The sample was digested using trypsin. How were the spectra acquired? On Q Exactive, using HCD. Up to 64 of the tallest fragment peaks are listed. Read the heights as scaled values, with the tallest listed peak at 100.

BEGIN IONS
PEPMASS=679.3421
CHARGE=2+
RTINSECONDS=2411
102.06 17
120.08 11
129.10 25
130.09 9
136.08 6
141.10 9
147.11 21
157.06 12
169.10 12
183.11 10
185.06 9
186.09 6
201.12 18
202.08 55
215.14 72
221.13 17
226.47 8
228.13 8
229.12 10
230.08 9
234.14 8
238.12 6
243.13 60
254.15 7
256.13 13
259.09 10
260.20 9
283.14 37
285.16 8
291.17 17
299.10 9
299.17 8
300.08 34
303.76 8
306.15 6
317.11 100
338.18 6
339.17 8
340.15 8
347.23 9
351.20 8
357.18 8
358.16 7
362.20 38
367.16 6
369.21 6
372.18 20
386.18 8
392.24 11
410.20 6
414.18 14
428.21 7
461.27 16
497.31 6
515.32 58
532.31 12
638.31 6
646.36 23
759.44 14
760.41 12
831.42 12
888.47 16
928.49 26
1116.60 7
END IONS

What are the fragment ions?
147.11 y1, 260.20 y2, 347.23 y3, 515.32 y5, 646.36 y6, 760.41 y7, 928.49 y9, 202.08 b2, 317.11 b3, 129.10 y1-H2O, 130.09 y1-NH3, 497.31 y5-H2O, 185.06 b2-NH3, 299.10 b3-H2O, 300.08 b3-NH3, 238.12 internal PAS-H2O, 256.13 internal PAS, 283.14 internal PAN, 369.21 internal PASL, 414.18 internal PANM

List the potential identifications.
SNDLPANMPASLK 0.99
Looks chimeric with: LEEVELNAVAGSK, 2+, precursor 679.86. Ions: 234.14 y2, 243.13 b2, 291.17 y3, 362.20 y4, 372.18 b3, 461.27 y5, 532.31 y6, 759.44 y8, 888.47 y9, 1116.60 y11